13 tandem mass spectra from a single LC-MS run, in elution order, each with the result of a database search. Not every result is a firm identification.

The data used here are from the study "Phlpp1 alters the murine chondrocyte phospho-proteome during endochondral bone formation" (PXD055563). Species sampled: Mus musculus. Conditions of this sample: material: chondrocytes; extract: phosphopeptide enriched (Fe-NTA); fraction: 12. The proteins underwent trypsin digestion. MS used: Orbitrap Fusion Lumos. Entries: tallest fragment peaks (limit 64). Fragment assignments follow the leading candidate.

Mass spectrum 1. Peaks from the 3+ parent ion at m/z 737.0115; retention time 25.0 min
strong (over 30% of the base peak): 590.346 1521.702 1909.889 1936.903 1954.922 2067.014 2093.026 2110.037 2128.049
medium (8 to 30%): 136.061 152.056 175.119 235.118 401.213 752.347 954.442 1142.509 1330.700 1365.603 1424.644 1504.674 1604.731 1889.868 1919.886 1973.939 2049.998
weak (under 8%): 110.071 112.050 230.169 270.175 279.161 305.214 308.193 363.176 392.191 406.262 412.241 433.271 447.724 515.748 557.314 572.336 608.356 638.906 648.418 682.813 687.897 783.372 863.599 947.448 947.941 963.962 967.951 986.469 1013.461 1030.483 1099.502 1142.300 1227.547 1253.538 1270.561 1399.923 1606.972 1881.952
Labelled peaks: 175.119: y1, 401.213: y3, 557.314: y4, 279.161: y4^2, 1030.483: y8, 515.748: y8^2, 1424.644: y11, 1521.702: y12, 406.262: b1, 783.372: y6-NH3, 392.191: y6-NH3^2, 1013.461: y8-NH3, 1142.509: y9-NH3, 1270.561: y10-NH3, 1504.674: y12-NH3, 752.347: y12-H2O^2, 1604.731: y13-H3PO4, 590.346: b3-H3PO4, 363.176: int. PHQ, 110.071: H immonium, 305.214: tag ion
ID: [TMTpro]-TTT[Phospho]PHQETENERPER - 75% / [TMTpro]-TT[Phospho]TPHQETENERPER - 20%
The site of the modification is ambiguous.

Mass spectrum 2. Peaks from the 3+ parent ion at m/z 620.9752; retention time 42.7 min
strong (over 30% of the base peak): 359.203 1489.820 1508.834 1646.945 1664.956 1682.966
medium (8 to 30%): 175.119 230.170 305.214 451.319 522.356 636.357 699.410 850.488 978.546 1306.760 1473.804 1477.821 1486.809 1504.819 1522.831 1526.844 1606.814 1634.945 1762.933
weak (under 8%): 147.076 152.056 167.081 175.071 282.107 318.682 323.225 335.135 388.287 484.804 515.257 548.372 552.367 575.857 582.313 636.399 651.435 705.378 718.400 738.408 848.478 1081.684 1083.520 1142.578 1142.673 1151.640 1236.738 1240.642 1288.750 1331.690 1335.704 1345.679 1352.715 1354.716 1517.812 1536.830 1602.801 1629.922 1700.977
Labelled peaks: 175.119: y1, 359.203: y3, 484.804: b4^2, 1081.684: b5, 1335.704: b7, 515.257: y5-H3PO4, 575.857: b6-H3PO4^2, 305.214: tag ion
ID: [TMTpro]-K[TMTpro]SGSIS[Phospho]SS[Phospho]PSR - 75% / [TMTpro]-K[TMTpro]SGSIS[Phospho]S[Phospho]SPSR - 15%
The site of the modification is ambiguous.

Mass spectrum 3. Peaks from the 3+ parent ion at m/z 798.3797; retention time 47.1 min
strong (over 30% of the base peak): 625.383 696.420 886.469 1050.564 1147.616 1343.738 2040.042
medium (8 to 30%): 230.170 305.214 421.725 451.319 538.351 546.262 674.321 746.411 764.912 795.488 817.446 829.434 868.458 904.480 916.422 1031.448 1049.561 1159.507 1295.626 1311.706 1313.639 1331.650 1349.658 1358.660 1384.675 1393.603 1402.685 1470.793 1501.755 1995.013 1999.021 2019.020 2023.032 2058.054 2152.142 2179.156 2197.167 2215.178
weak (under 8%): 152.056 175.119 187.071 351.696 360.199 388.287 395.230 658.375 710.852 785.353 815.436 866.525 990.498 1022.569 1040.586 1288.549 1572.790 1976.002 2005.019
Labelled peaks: 451.319: y1, 538.351: y2, 625.383: y3, 696.420: y4, 795.488: y5, 866.525: y6, 1040.586: y8, 1311.706: y11, 1022.569: y8-H2O, 746.411: b4-H3PO4, 817.446: b5-H3PO4, 305.214: tag ion
ID: [TMTpro]-TS[Phospho]RDAS[Phospho]PSSSSAVASSK[TMTpro] - 15% / [TMTpro]-T[Phospho]SRDAS[Phospho]PSSSSAVASSK[TMTpro] - 10% / [TMTpro]-TSRDAS[Phospho]PSS[Phospho]SSAVASSK[TMTpro] - 10% / [TMTpro]-TS[Phospho]RDASPSS[Phospho]SSAVASSK[TMTpro] - 10%
The site of the modification is ambiguous.

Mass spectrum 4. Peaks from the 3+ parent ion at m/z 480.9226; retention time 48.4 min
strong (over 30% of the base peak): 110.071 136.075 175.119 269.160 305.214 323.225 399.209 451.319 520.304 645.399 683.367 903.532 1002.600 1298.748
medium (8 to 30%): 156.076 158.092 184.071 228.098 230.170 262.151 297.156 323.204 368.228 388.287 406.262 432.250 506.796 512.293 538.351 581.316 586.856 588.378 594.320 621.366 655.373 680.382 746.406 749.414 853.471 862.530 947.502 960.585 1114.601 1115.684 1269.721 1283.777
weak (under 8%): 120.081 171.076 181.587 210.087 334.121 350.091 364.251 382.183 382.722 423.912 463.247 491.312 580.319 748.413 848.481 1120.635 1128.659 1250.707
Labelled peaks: 175.119: y1, 262.151: y2, 399.209: y3, 512.293: y4, 406.262: b1, 158.092: y1-NH3, 382.183: y3-NH3, 581.316: y5-H3PO4, 680.382: y6-H3PO4, 110.071: H immonium, 305.214: tag ion
ID: [TMTpro]-TSGLVS[Phospho]LHSR - 75% / [TMTpro]-TS[Phospho]GLVSLHSR - 20%
The site of the modification is ambiguous.

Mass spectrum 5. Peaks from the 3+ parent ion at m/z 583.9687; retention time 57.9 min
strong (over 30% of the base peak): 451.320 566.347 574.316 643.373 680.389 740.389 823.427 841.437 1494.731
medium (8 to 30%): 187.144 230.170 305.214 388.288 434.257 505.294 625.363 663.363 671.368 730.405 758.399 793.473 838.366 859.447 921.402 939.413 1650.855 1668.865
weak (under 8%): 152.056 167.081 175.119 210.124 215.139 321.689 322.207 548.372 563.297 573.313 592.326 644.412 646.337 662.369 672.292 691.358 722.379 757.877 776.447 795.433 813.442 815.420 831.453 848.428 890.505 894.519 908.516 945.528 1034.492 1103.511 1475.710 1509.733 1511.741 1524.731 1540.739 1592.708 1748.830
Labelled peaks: 451.320: y1, 566.347: y2, 680.389: y3, 793.473: y4, 894.519: y5, 434.257: b1, 505.294: b2, 672.292: b3, 663.363: y3-NH3, 776.447: y4-NH3, 574.316: b3-H3PO4, 671.368: b4-H3PO4, 758.399: b5-H3PO4, 838.366: b5-H2O, 859.447: b6-H3PO4, 939.413: b6-H2O, 305.214: tag ion
ID: [TMTpro]-EAS[Phospho]PSTLNDK[TMTpro] - 99%
PTMs: a TMTpro tag on the N-terminus, phosphorylation on S3 and a TMTpro tag on K10 | Precursor mass error: -0.0 ppm | Share of listed intensity explained: 41% | Backbone bonds with an ion: 8 of 9

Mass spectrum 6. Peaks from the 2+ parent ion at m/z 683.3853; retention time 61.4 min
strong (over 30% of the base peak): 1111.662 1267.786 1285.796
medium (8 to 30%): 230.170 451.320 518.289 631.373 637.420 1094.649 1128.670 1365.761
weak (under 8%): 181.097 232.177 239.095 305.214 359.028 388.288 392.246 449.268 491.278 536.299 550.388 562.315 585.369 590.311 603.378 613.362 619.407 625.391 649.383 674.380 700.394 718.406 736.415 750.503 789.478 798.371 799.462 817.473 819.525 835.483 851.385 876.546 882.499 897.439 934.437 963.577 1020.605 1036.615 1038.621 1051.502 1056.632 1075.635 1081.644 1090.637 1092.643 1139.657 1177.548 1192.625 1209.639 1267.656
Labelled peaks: 451.320: y1, 550.388: y2, 637.420: y3, 750.503: y4, 392.246: b1, 449.268: b2, 619.407: y3-H2O, 819.525: y5-H3PO4, 876.546: y6-H3PO4, 518.289: b3-H3PO4, 631.373: b4-H3PO4, 718.406: b5-H3PO4, 798.371: b5-H2O, 817.473: b6-H3PO4, 897.439: b6-H2O, 674.380: precursor-H2O^2, 1365.761: precursor, 305.214: tag ion
ID: [TMTpro]-SGS[Phospho]ISVK[TMTpro] - 99%
PTMs: a TMTpro tag on the N-terminus, phosphorylation on S3 and a TMTpro tag on K7 | Precursor mass error: -0.1 ppm | Share of listed intensity explained: 26% | Backbone bonds with an ion: 6 of 6

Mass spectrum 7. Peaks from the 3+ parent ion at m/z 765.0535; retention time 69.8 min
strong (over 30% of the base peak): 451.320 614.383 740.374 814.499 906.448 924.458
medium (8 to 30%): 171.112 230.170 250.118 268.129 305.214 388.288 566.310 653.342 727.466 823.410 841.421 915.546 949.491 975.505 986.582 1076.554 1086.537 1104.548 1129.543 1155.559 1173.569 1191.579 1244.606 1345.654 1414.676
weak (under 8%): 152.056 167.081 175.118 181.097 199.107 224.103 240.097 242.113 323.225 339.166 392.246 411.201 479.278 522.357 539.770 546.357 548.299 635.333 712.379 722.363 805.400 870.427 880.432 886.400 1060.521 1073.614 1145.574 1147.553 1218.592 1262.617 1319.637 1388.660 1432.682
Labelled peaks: 451.320: y1, 614.383: y2, 727.466: y3, 814.499: y4, 915.546: y5, 986.582: y6, 1073.614: y7, 392.246: b1, 479.278: b2, 566.310: b3, 653.342: b4, 740.374: b5, 841.421: b6, 548.299: b3-H2O, 635.333: b4-H2O, 722.363: b5-H2O, 823.410: b6-H2O, 924.458: b7-H3PO4, 712.379: a5, 171.112: int. PT-CO, 181.097: int. PT-H2O, 199.107: int. PT, 305.214: tag ion
ID: [TMTpro]-SSSSSTT[Phospho]PTSATSLYK[TMTpro] - 90% / [TMTpro]-SSSSSTTPT[Phospho]SATSLYK[TMTpro] - 5%
The site of the modification is ambiguous.
PTMs: a TMTpro tag on the N-terminus, phosphorylation on T7 and a TMTpro tag on K16 | Precursor mass error: +0.1 ppm | Share of listed intensity explained: 60% | Backbone bonds with an ion: 13 of 15 | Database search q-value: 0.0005

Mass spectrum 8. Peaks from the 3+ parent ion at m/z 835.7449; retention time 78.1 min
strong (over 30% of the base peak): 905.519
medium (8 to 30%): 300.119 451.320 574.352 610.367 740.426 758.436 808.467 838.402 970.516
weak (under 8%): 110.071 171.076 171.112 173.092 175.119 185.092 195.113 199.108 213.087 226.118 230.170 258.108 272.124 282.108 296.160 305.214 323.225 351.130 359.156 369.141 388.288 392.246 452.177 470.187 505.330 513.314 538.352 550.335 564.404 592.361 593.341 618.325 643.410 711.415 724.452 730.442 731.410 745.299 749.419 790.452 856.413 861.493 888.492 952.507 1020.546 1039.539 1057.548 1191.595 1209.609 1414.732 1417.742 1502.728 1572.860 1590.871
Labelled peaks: 175.119: y1, 513.314: y4, 610.367: y5, 711.415: y6, 808.467: y7, 905.519: y8, 1020.546: y9, 392.246: b1, 505.330: b2, 856.413: b5, 593.341: y5-NH3, 790.452: y7-H2O, 888.492: y8-NH3, 574.352: b3-H3PO4, 758.436: b5-H3PO4, 838.402: b5-H2O, 970.516: b7-H3PO4, 1057.548: b8-H3PO4, 1502.728: b13-H3PO4, 171.112: int. PT-CO, 173.092: int. TA, 185.092: int. PS, 195.113: int. PP, 199.108: int. PT, 213.087: int. PD, 226.118: int. PQ, 258.108: int. AAD, 282.108: int. SPD-H2O, 296.160: int. PPT, 300.119: int. SPD, 359.156: int. TAAD, 618.325: int. PPTPPQ, 305.214: tag ion
ID: [TMTpro]-SLS[Phospho]PSPDSSTAADPPTPPQLR - 75% / [TMTpro]-SLSPS[Phospho]PDSSTAADPPTPPQLR - 20%
The site of the modification is ambiguous.

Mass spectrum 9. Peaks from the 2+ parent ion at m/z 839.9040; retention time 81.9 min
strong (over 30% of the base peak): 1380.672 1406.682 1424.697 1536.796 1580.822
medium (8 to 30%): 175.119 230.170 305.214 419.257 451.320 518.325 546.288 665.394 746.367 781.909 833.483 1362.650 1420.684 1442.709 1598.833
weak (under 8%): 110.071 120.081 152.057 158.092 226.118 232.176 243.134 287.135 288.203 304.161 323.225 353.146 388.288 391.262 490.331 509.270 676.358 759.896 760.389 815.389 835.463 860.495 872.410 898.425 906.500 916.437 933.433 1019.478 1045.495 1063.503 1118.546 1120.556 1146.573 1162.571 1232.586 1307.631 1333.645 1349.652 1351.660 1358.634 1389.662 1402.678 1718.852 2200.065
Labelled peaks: 175.119: y1, 304.161: y2, 546.288: y4, 746.367: y6, 419.257: b1, 518.325: b2, 665.394: b3, 933.433: b5, 158.092: y1-NH3, 287.135: y2-NH3, 815.389: y7-H3PO4, 916.437: y8-H3PO4, 1063.503: y9-H3PO4, 1162.571: y10-H3PO4, 835.463: b5-H3PO4, 906.500: b6-H3PO4, 391.262: a1, 490.331: a2, 120.081: F immonium, 305.214: tag ion
ID: [TMTpro]-NVFTS[Phospho]AEELER - 95% / [TMTpro]-NVFT[Phospho]SAEELER - 5%
The site of the modification is ambiguous.
PTMs: a TMTpro tag on the N-terminus and phosphorylation on S5 | Precursor mass error: -0.1 ppm | Share of listed intensity explained: 22% | Backbone bonds with an ion: 7 of 10 | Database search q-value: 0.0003

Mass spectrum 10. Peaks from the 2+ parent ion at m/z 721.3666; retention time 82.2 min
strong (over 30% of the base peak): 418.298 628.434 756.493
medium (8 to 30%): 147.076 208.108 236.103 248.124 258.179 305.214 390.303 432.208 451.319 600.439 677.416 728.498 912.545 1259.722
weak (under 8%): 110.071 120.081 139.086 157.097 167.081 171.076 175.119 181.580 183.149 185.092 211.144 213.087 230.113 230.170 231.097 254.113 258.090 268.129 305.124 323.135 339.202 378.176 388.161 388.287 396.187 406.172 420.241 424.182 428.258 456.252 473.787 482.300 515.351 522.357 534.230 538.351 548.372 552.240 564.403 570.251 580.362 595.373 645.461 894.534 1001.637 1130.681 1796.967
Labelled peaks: 147.076: y1, 248.124: y2, 432.208: y4, 418.298: b1, 515.351: b2, 628.434: b3, 756.493: b4, 230.113: y2-H2O, 231.097: y2-NH3, 912.545: b6-H3PO4, 390.303: a1, 600.439: a3, 728.498: a4, 157.097: int. PS-CO, 167.081: int. PS-H2O, 183.149: int. PL-CO, 185.092: int. PS, 211.144: int. PL, 339.202: int. PLQ, 305.214: tag ion
ID: [TMTpro]-LPLQSS[Phospho]PSTQ - 95%
PTMs: a TMTpro tag on the N-terminus and phosphorylation on S6 | Precursor mass error: +0.0 ppm | Share of listed intensity explained: 58% | Backbone bonds with an ion: 7 of 9 | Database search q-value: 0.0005

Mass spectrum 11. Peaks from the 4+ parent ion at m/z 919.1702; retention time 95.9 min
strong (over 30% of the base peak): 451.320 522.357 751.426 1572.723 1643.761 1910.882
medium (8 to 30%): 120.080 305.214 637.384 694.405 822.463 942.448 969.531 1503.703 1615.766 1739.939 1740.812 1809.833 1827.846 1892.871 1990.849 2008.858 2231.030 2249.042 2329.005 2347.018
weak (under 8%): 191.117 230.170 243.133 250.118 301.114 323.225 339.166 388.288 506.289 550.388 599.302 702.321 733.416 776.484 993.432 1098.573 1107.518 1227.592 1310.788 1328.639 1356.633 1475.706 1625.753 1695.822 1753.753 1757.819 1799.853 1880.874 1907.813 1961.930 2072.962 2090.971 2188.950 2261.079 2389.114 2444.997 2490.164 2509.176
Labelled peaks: 451.320: y1, 522.357: y2, 637.384: y3, 694.405: y4, 751.426: y5, 822.463: y6, 969.531: y7, 1098.573: y8, 506.289: b2, 942.448: b6, 1227.592: b8, 1356.633: b9, 1503.703: b10, 733.416: y5-H2O, 1572.723: b11-H3PO4, 1643.761: b12-H3PO4, 1740.812: b13-H3PO4, 1827.846: b14-H3PO4, 1907.813: b14-H2O, 2008.858: b15-H3PO4, 2444.997: b19-H2O, 1328.639: a9, 1475.706: a10, 243.133: int. LE, 301.114: int. AGGD, 599.302: int. PTGTLE, 120.080: F immonium, 305.214: tag ion
ID: [TMTpro]-SNSFSDEREFS[Phospho]APST[Phospho]PTGTLEFAGGDAK[TMTpro] - 65% / [TMTpro]-SNSFSDEREFS[Phospho]APS[Phospho]TPTGTLEFAGGDAK[TMTpro] - 15% / [TMTpro]-SNSFSDEREFSAPS[Phospho]T[Phospho]PTGTLEFAGGDAK[TMTpro] - 10% / [TMTpro]-SNSFSDEREFS[Phospho]APSTPT[Phospho]GTLEFAGGDAK[TMTpro] - 5%
The site of the modification is ambiguous.

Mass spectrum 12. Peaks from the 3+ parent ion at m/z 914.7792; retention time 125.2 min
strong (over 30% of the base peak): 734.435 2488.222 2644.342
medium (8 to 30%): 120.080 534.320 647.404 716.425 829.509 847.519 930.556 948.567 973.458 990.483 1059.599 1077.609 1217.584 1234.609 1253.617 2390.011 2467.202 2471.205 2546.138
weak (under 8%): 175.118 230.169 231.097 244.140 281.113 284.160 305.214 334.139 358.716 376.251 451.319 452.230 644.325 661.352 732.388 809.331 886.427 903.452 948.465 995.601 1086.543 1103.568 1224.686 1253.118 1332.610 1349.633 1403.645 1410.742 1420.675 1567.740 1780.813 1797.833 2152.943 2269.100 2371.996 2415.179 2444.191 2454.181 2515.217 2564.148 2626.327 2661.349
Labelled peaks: 175.118: y1, 376.251: b1, 534.320: b3, 647.404: b4, 734.435: b5, 847.519: b6, 948.567: b7, 1077.609: b8, 1224.686: b9, 1410.742: b11, 244.140: y2-H3PO4, 661.352: y6-H3PO4, 732.388: y7-H3PO4, 903.452: y9-H3PO4, 452.230: y9-H3PO4^2, 990.483: y10-H3PO4, 1103.568: y11-H3PO4, 1234.609: y12-H3PO4, 1349.633: y13-H3PO4, 1420.675: y14-H3PO4, 1567.740: y15-H3PO4, 1797.833: y17-H3PO4, 2269.100: y22-H3PO4, 716.425: b5-H2O, 829.509: b6-H2O, 930.556: b7-H2O, 1059.599: b8-H2O, 231.097: int. TE, 334.139: int. FAD, 120.080: F immonium, 305.214: tag ion
ID: [TMTpro]-AGTLSITEFADMLSGNAGGFRS[Phospho]R - 99%
PTMs: a TMTpro tag on the N-terminus and phosphorylation on S22 | Precursor mass error: -0.4 ppm | Share of listed intensity explained: 48% | Backbone bonds with an ion: 10 of 22 | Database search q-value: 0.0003

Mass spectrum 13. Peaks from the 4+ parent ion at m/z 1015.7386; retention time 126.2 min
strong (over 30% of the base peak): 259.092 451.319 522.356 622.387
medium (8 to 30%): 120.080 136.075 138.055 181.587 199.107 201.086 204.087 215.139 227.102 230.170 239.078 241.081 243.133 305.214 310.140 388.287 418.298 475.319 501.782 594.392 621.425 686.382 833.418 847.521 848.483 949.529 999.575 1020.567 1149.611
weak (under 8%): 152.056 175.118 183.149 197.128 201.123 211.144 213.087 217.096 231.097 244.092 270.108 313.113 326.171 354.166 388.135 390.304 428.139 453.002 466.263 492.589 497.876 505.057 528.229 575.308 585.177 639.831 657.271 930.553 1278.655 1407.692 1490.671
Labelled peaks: 522.356: y2, 621.425: y3, 847.521: y5, 418.298: b1, 475.319: b2, 622.387: b3, 848.483: b5, 949.529: b6, 1020.567: b7, 1149.611: b8, 1278.655: b9, 1407.692: b10, 930.553: y6-H3PO4, 390.304: a1, 594.392: a3, 199.107: int. PE-CO, 201.086: int. AE, 201.123: int. SI, 213.087: int. ET-H2O, 215.139: int. EL-CO, 227.102: int. PE, 231.097: int. ET, 241.081: int. EE-H2O, 243.133: int. EL, 244.092: int. EN, 259.092: int. EE, 326.171: int. PEV, 388.135: int. EEE, 528.229: int. PETAE, 657.271: int. PETAEE, 120.080: F immonium, 136.075: Y immonium, 305.214: tag ion
ID: [TMTpro]-IGFPETAEEELEEIASENSDSIYSST[Phospho]PEVK[TMTpro]A - 70% / [TMTpro]-IGFPETAEEELEEIASENSDSIY[Phospho]SSTPEVK[TMTpro]A - 5%
The site of the modification is ambiguous.